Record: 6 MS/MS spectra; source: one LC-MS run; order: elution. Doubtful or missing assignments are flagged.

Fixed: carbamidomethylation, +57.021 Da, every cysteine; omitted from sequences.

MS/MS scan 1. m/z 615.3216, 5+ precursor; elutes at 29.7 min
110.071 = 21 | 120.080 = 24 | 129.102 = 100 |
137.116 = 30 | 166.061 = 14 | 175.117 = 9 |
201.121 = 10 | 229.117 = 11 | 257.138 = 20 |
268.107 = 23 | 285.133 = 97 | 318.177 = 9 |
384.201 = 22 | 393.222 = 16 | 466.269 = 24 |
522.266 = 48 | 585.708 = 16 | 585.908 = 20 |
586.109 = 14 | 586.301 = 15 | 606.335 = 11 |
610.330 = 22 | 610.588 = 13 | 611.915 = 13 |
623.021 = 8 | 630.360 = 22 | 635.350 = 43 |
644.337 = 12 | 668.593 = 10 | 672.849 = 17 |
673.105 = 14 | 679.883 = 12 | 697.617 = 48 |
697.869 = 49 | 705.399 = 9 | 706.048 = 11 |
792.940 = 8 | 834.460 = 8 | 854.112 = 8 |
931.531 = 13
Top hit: FHVEEEGKGKDASGNKVKAEPAKIEAFR selected as M+1 (prob. 70%); else FHVEEEGKGKDASGN(+0.98)KVKAEPAKIEAFR (prob. 15%)
Matched peaks, taking the likeliest candidate:
110.071,Imm-H
120.080,Imm-F
175.117,y1
201.121,int(VE-CO)
229.117,int(VE)
257.138,a2
285.133,b2
318.177,y5++
384.201,b3
393.222,y3
466.269,y8++
522.266,y4
585.708,y27^5
585.908,y27^5 isotope
586.109,y27^5 2nd isotope
630.360,y11++
635.350,y5
644.337,y18+++
679.883,y12++
706.048,y20+++
931.531,y8

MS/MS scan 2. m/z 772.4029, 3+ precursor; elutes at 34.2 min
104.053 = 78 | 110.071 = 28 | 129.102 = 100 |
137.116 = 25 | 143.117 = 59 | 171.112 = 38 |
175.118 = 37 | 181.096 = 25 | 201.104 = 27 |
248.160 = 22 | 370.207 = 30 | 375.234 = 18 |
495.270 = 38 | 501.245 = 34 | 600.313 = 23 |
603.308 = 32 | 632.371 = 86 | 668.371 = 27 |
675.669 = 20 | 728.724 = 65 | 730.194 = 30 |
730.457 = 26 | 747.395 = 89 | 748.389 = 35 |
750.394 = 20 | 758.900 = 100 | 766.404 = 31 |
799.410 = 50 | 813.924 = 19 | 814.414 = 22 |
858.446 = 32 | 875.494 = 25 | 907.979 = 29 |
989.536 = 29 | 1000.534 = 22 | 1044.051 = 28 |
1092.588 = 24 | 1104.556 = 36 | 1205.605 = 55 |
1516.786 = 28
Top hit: MPSGKVAQPTITDNKDGTVTVR (prob. 99%)
Monoisotopic mass: 2314.1951 Da
Mass error: -3.5 ppm
Matched peaks:
104.053,Imm-M
143.117,int(VA-CO)
171.112,int(VA)
175.118,y1
201.104,a2
370.207,int(PSGK)
375.234,y3
495.270,y9++
501.245,b5
600.313,b6
603.308,y11++
632.371,y6
728.724,y21+++
747.395,y7
750.394,y14-NH3++
758.900,y14++
766.404,prec-H2O+++
799.410,b8
813.924,y15-H2O++
814.414,y15-NH3++
858.446,y16++
875.494,y8
907.979,y17++
989.536,y9
1000.534,y19++
1044.051,y20++
1092.588,y21++
1104.556,y10
1205.605,y11
1516.786,y14

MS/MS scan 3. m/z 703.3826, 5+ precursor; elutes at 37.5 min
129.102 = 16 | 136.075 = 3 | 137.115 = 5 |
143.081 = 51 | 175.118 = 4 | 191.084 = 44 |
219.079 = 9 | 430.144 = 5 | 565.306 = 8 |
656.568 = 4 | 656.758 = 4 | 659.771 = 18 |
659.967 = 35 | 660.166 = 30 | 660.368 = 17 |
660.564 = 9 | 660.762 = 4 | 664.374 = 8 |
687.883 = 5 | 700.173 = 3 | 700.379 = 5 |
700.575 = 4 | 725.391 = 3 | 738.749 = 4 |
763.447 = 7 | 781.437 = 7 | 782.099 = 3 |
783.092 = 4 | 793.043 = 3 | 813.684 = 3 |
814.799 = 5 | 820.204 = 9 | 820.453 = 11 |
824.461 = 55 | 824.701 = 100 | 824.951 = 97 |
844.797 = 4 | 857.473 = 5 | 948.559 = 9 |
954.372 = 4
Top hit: SMPIRKDDEVQVVRGHYKGQQIGKVVQVYR (prob. 90%)
Monoisotopic mass: 3511.8834 Da
Mass error: -1.9 ppm
Matched peaks:
136.075,Imm-Y
175.118,y1
191.084,a2
219.079,b2
565.306,y4
664.374,y5
687.883,y12++
725.391,int(PIRKDD)
738.749,y19+++
763.447,y6
781.437,y20+++
824.951,y14-NH3++
857.473,y22+++
948.559,y8

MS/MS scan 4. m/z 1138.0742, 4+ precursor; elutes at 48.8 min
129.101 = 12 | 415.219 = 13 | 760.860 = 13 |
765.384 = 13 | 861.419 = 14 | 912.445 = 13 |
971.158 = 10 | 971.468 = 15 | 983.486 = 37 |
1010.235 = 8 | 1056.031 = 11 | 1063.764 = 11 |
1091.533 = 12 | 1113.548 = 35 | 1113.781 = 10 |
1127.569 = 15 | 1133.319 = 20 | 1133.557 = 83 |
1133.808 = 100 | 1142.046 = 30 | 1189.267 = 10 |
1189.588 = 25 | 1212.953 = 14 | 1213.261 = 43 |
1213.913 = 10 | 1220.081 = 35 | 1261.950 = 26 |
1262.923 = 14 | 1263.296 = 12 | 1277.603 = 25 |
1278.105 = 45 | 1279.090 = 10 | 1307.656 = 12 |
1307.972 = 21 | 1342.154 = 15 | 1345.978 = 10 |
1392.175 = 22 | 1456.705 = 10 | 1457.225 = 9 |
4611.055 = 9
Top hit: VSLDVNHFAPDELTVKTKDGVVEITGKHEERQDEHGYISR selected as M+1 (prob. 90%)
Monoisotopic mass: 4547.2681 Da
Matched peaks:
415.219,b4
760.860,b14-H2O++
765.384,b7
861.419,y7
912.445,b8
971.158,y25+++
971.468,y16++
983.486,b9
1133.319,prec-H2O++++
1133.557,prec-NH3++++
1133.808,prec-NH3++++ isotope
1142.046,y19++
1189.267,y31+++
1212.953,y32+++
1220.081,y21++
1261.950,y33+++
1277.603,y22++
1278.105,y22++ isotope
1307.656,y34+++
1392.175,y24++

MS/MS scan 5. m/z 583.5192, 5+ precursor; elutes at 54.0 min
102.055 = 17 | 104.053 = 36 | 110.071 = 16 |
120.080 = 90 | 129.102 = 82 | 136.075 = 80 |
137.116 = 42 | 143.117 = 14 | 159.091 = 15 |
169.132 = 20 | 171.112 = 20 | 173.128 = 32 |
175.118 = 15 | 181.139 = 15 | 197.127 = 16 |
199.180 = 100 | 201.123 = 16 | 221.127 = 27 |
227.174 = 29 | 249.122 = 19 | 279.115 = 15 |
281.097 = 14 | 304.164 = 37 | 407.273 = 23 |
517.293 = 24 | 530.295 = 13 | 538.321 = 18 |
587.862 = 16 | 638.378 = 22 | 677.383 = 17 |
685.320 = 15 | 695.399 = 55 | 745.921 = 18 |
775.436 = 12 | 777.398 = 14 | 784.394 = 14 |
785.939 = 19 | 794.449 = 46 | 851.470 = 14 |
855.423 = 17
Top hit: LIGDAAKNQVAMNPTNTVFDAKRLIGR (prob. 90%)
Monoisotopic mass: 2912.5654 Da
Mass error: -2.0 ppm
Matched peaks:
104.053,Imm-M
120.080,Imm-F
143.117,int(IG-CO)
171.112,int(IG)
173.128,int(TV-CO)
175.118,y1
199.180,a2
201.123,int(TV)
227.174,b2
407.273,y7++
538.321,y9++
638.378,y11++
695.399,y12++
745.921,y13++
785.939,y14-NH3++
794.449,y14++
851.470,y15++

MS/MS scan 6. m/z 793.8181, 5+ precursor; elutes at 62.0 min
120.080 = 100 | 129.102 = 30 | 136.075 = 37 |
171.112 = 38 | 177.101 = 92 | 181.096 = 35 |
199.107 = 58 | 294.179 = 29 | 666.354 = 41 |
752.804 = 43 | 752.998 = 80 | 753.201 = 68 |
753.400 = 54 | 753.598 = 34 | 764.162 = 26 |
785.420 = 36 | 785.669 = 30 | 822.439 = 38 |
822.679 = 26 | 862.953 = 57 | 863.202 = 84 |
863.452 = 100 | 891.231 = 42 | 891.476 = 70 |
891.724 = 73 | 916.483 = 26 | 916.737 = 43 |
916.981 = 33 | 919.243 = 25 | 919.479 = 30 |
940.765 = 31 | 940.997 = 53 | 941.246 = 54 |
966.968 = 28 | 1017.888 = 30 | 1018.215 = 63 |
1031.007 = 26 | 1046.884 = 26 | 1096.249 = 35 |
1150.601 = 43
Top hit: GFPTIYFSPANKKLNPKKYEGGRELSDFISYLQR selected as M+1 (prob. 35%); else GFPTIYFSPAN(+0.98)KKLNPKKYEGGRELSDFISYLQR (prob. 10%); else GFPTIYFSPANKKLN(+0.98)PKKYEGGRELSDFISYLQR (prob. 10%)
Matched peaks, taking the likeliest candidate:
120.080,Imm-F
136.075,Imm-Y
177.101,a2
666.354,y5
966.968,y16++
1017.888,y26+++
1018.215,y26+++ isotope
1031.007,y17++
1046.884,y27+++

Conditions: The sample derives from Homo sapiens. The sample: material: cell lysate; method: SILAC, Q Exactive; silac pair: MCF-10A vs MCF-7. Protease used: trypsin. Fragmentation by HCD.